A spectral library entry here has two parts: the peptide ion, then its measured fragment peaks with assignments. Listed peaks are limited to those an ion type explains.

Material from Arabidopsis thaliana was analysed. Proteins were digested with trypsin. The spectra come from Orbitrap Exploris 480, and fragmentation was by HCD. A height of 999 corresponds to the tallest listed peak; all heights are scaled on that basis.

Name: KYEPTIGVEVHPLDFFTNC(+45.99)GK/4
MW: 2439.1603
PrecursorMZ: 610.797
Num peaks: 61
120.081 999 Imm-F
129.103 700 y(1)-H2O
130.087 84 y(1)-NH3
136.076 153 Imm-Y
147.113 178 y(1)
157.098 228 int GV
171.113 76 int IG
181.098 56 int PT-H2O
186.125 48 y(2)-H2O
199.108 55 int PT
201.124 82 int VE-CO
204.135 144 y(2)
209.140 46 int VH-CO
229.119 54 int VE
235.120 81 int HP
237.136 190 int VH
286.141 221 int GVE
292.167 60 b(2)
301.154 75 b(5)-H2O²⁺
310.160 70 b(5)²⁺
326.172 130 int PLD
348.168 120 int EVH-H2O
353.132 210 y(3)
366.179 262 int EVH
385.210 58 int GVEV
403.199 107 b(3)-H2O
421.210 343 b(3)
450.149 52 y(4)-NH3
463.232 46 int EVHP
465.248 59 int VEVH
467.176 212 y(4)
518.262 81 b(4)
568.223 368 y(5)
591.316 58 a(5)
594.268 71 y(10)²⁺
601.300 698 b(5)-H2O
619.311 879 b(5)
653.789 112 y(11)-H2O²⁺
662.796 187 y(11)²⁺
704.405 52 a(6)
715.292 174 y(6)
732.396 148 b(6)
767.849 129 y(13)-H2O²⁺
776.853 147 y(13)²⁺
777.354 160 y(13)²⁺ iso1
781.407 54 b(14)-NH3²⁺
789.417 199 b(7)
826.389 83 y(14)²⁺
854.896 443 y(15)²⁺
862.361 150 y(7)
863.456 45 b(15)²⁺
911.443 47 y(16)²⁺
911.942 68 y(16)²⁺ iso1
977.388 123 y(8)
1090.475 73 y(9)
1169.518 79 y(10)-H2O
1170.511 98 y(10)-NH3
1187.526 992 y(10)
1253.663 45 b(11)
1254.658 47 b(11) iso1
1324.582 121 y(11)
Assignment confidence: secure, 99%

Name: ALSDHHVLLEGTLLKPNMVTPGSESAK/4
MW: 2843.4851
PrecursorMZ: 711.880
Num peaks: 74
129.103 425 y(1)-H2O
130.086 41 y(1)-NH3
147.113 94 y(1)
157.134 483 a(2)
185.129 143 b(2)
185.165 38 int VL-CO
199.181 55 int LL-CO
212.104 141 int PN
213.160 59 int VL
215.140 54 int TL
218.150 34 y(2)
227.176 46 int LL
242.187 119 int LK
243.135 50 int LE
254.150 126 b(3)-H2O
270.109 33 int EGT-H2O
272.161 73 b(3)
288.119 36 int EGT
305.182 97 y(3)
331.157 41 b(6)²⁺
338.170 307 y(7)²⁺
340.126 47 int SDH
343.144 99 int PNM
355.198 39 int VTPG
371.157 53 int PGSE
380.691 267 b(7)²⁺
385.247 40 int GTLL
388.694 50 y(8)²⁺
401.204 38 int LEGT
437.233 360 b(8)²⁺
442.213 61 int PNMV
471.237 58 int KPNM
477.186 72 int SDHH
493.776 203 b(9)²⁺
521.258 44 y(5)
524.248 47 b(5)
529.226 33 int PGSESA
543.260 49 int PNMVT
558.296 167 b(10)²⁺
578.279 144 y(6)
586.806 73 b(11)²⁺
609.297 71 y(12)²⁺
628.327 166 b(12)-H2O²⁺
633.308 62 a(6)
637.333 77 b(12)²⁺
657.324 47 y(7)-H2O
661.306 330 b(6)
673.344 129 y(13)²⁺
675.332 999 y(7)
684.868 58 b(13)-H2O²⁺
685.369 58 b(13)-H2O²⁺ iso1
729.888 47 y(14)²⁺
758.373 45 y(8)-H2O
760.375 344 b(7)
776.380 423 y(8)
786.429 43 y(15)²⁺
836.954 51 y(16)²⁺
865.465 162 y(17)²⁺
873.460 305 b(8)
875.452 124 y(9)
887.468 51 y(25)³⁺
920.011 57 b(17)²⁺
920.983 68 y(18)-H2O²⁺
929.983 161 y(18)²⁺
985.529 88 b(18)²⁺
986.537 192 b(9)
1006.493 52 y(10)
1115.580 55 b(10)
1120.534 56 y(11)
1172.604 36 b(11)
1199.577 51 y(12)-H2O
1217.586 684 y(12)
1345.672 100 y(13)
1499.831 62 b(14)
Assignment confidence: secure, 99%

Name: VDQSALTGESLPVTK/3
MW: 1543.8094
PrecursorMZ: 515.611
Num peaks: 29
129.103 251 y(1)-H2O
130.087 95 y(1)-NH3
147.113 217 y(1)
187.108 73 a(2)
215.103 99 b(2)
222.646 54 y(4)²⁺
230.151 67 y(2)-H2O
248.161 325 y(2)
274.104 52 int GES
298.177 165 int SLP
313.115 88 int DQS-H2O
331.125 49 int DQS
343.163 65 b(3)
347.231 54 y(3)
402.163 62 int DQSA
412.183 42 b(4)-H2O
426.272 63 y(4)-H2O
444.282 999 y(4)
483.222 96 b(5)-H2O
501.232 155 b(5)
557.370 116 y(5)
614.317 76 b(6)
644.400 418 y(6)
773.445 145 y(7)
812.454 52 y(8)-H2O
830.463 373 y(8)
913.504 48 y(9)-H2O
931.509 120 y(9)
1184.650 40 y(12)-H2O
Assignment confidence: secure, 99%

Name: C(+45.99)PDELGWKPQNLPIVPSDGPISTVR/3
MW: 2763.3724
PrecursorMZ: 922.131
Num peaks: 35
159.092 53 Imm-W
175.120 29 y(1)
183.150 106 int LP-CO
185.092 33 int PS
211.145 195 int LP
213.088 36 int PD
226.120 23 int PQ
310.213 66 int PIV
340.163 44 int PQN
342.131 29 int PDE
362.086 65 b(3)
453.246 76 int PQNL
455.214 60 int PDEL
468.259 22 int KPQN
491.129 119 b(4)
514.773 281 y(10)²⁺
564.313 41 y(11)²⁺
576.218 33 a(5)
604.214 63 b(5)
661.233 39 b(6)
714.328 61 b(12)²⁺
729.428 268 y(7)
762.855 84 b(13)²⁺
819.319 58 a(7)
844.457 74 y(8)
847.314 93 b(7)
931.492 89 y(9)
1028.540 999 y(10)
1109.603 27 y(11)-H2O
1127.605 155 y(11)
1240.691 41 y(12)
1314.573 39 b(11)
1337.746 270 y(13)
1427.653 91 b(12)
1637.770 33 b(14)
Assignment confidence: secure, 99%

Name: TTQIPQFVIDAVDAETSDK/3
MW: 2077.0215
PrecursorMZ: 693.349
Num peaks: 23
120.081 999 Imm-F
130.086 159 y(1)-NH3
147.113 206 y(1)
201.125 184 int ID-CO
226.119 413 int PQ
229.119 261 int ID
313.151 369 b(3)-H2O
331.163 448 b(3)
349.173 311 y(3)
373.187 235 int PQF
444.247 338 b(4)
450.221 561 y(4)
472.257 288 int PQFV
650.300 419 y(6)
669.356 284 b(6)
700.368 409 int PQFVID
765.331 527 y(7)
816.428 328 b(7)
864.399 563 y(8)
915.498 209 b(8)
935.439 443 y(9)
1050.461 873 y(10)
1163.550 556 y(11)
Assignment confidence: secure, 99%

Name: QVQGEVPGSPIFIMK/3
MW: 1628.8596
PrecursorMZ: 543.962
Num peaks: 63
120.081 129 Imm-F
127.087 144 int PG-CO
129.103 260 y(1)-H2O
130.087 159 y(1)-NH3
147.113 399 y(1)
155.082 591 int PG
169.061 77 int GE-H2O
183.150 300 int PI-CO
186.088 144 int QG
187.072 150 int GE
200.140 310 a(2)
210.124 143 b(2)-H2O
211.109 144 b(2)-NH3
211.145 224 int PI
224.103 90 int PGS-H2O
228.135 342 b(2)
233.166 69 int IF-CO
242.114 524 int PGS
260.144 63 y(2)-H2O
261.161 154 int IF
278.154 517 y(2)
280.167 61 int SPI-H2O
286.140 65 int GEV
297.120 124 int QGE-H2O
298.177 48 int SPI
315.131 547 int QGE
338.183 184 b(3)-H2O
339.167 591 b(3)-NH3
355.199 49 int GSPI
356.193 227 b(3)
358.214 515 int PIF
374.726 432 y(6)²⁺
391.238 236 y(3)
395.205 91 b(4)-H2O
396.189 584 b(4)-NH3
409.237 295 y(7)-H2O²⁺
413.215 121 b(4)
414.198 276 int VQGE
445.245 79 int SPIF
452.251 153 int PGSPI
471.298 311 int PIFI
486.275 136 y(9)-H2O²⁺
495.280 617 y(9)²⁺
514.263 109 a(5)
524.247 713 b(5)-H2O
525.231 281 b(5)-NH3
538.307 536 y(4)
542.258 734 b(5)
599.320 297 int PGSPIF
602.339 98 int PIFIM
613.331 85 a(6)
623.316 325 b(6)-H2O
624.306 146 b(6)-NH3
641.327 307 b(6)
651.391 236 y(5)
748.444 999 y(6)
795.399 52 b(8)
817.467 129 y(7)-H2O
835.477 263 y(7)
874.488 104 y(8)-H2O
892.498 739 y(8)
971.541 177 y(9)-H2O
989.551 676 y(9)
Assignment confidence: secure, 99%